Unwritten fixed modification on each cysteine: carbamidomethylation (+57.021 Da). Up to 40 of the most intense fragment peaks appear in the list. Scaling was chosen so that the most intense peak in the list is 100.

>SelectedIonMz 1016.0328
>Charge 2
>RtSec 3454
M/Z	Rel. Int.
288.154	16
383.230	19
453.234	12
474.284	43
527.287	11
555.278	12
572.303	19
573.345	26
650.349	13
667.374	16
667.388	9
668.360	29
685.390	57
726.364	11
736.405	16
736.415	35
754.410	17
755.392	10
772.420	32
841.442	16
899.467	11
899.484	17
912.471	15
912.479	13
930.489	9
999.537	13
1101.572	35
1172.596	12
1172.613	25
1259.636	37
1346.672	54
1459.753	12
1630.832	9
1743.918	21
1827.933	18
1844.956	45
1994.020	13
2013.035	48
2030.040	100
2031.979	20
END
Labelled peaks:
474.284 y3 +WIR
573.345 y4 +V
736.415 y5 +Y
899.484 y6 +Y
1101.572 y8 +TT
1172.613 y9 +A
1259.636 y10 +S
1346.672 y11 +S
1459.753 y12 +L
1630.832 y14 +GN
1743.918 y15 +L
1844.956 y16 +T
288.154 b3 +SVT
572.303 b6 +LGN
685.390 b7 +L
772.420 b8 +S
930.489 b10 +SA
1827.933 y16-NH3
383.230 b4-H2O
555.278 b6-NH3
667.374 b7-H2O
668.360 b7-NH3
754.410 b8-H2O
755.392 b8-NH3
841.442 b9-H2O
912.479 b10-H2O
Match: SVTLGNLSSATTYYVWIR (99%)
Modifications: none
Calculated mass: 2030.0473 Da
Precursor mass error: +1.8 ppm
Intensity explained: 68%
Observed mass: 2030.051 Da
Stretches of unproven order: S1-V2, G5-N6, W16-R18

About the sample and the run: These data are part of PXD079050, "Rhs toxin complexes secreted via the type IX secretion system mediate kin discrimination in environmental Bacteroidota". The sample comes from Chryseobacterium nematophagum. Recorded for this sample: material: culture supernatant (secreted proteins); genotype: wild type; time: overnight culture; extract: TCA precipitation. Proteolysis: trypsin. For these measurements the instrument was timsTOF HT.